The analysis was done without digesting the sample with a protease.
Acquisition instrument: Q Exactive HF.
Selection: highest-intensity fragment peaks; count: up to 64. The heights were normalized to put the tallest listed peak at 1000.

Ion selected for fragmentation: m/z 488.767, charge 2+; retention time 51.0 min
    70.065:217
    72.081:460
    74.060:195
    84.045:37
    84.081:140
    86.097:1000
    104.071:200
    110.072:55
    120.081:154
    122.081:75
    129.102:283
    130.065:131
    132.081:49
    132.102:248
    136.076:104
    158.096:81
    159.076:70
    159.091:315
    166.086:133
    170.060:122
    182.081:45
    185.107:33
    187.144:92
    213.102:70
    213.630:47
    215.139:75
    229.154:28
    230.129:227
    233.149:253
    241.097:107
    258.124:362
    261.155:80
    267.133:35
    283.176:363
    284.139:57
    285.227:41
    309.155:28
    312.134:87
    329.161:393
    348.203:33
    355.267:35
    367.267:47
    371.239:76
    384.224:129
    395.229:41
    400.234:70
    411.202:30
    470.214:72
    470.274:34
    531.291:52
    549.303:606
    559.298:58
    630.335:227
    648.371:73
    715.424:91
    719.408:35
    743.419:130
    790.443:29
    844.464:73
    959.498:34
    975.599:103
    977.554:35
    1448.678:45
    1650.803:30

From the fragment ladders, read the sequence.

The precursor ion (m/z 488.767, charge 2+) has a neutral mass of 975.519 Da.

y ladder from the C-terminus, baseline water + proton = 19.018:
y1 166.086: +147.068 = F
y2 267.133: +101.047 = T
y3 395.229: +128.096 = K
y5 549.303: +154.074 = a gap that could be G + P
y6 648.371: +99.068 = V
y7 719.408: +71.037 = A
y8 790.443: +71.035 = A
Remaining mass between the last y ion and MH+: 186.08 = W

b ions read from the N-terminal end; the starting point is a proton (1.007):
b2 258.124: +257.117 = a gap that could be A + W, or E + Q
b3 329.161: +71.037 = A

Putting the steps together: WAAV<gap 154.074>KTF. This is not a full sequence.

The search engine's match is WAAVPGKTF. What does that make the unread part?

PG weighs 154.074, for the gap of 154.074.
Total: 975.518 Da calculated, 975.519 Da from the precursor.

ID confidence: confident, 99%
What each peak is: 549.303 y5 | 72.081 Imm-V | 329.161 b3 | 283.176 PGK internal | 258.124 b2 | 159.091 Imm-W | 230.129 a2 | 70.065 Imm-P | 74.060 Imm-T | 120.081 Imm-F | 84.081 Imm-K-NH3 | 166.086 y1 | 384.224 PGKT internal | 648.371 y6 | 531.291 y5-H2O | 395.229 y3 | 719.408 y7 | 267.133 y2 | 790.443 y8